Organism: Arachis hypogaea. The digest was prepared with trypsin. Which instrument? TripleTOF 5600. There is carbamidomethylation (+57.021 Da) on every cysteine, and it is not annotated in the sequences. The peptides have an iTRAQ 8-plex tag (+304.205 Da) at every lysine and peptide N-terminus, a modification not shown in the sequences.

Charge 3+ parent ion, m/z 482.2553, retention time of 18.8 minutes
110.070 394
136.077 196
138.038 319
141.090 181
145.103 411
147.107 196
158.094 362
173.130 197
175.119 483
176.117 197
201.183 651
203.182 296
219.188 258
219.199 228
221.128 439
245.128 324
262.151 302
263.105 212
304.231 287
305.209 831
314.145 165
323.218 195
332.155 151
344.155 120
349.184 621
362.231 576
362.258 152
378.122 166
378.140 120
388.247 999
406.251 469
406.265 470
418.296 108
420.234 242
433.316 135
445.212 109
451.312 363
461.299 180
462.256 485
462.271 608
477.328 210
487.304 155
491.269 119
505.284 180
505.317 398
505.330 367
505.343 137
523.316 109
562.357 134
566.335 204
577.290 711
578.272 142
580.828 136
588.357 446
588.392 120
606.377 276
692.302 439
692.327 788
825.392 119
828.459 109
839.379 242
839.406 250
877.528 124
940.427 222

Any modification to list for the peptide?
No modification to report.

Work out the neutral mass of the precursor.
1443.744 Da; that is (m/z − 1.00728) times 3.

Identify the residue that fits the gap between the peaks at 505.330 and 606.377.
Subtraction gives 101.047, which matches the residue mass of threonine (T) (101.048).

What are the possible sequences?
TVTFDDLSSR (99%)

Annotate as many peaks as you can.
158.09: y1-NH3 | 175.12: y1 | 245.13: y2-NH3 | 262.15: y2 | 305.21: cleaved tag | 332.16: y3-NH3 | 349.18: y3 | 406.27: b1 | 462.27: y4 | 477.33: a2 | 487.30: b2-H2O | 505.33: b2 | 577.29: y5 | 588.36: b3-H2O | 606.38: b3 | 692.33: y6 | 839.38: y7 | 940.43: y8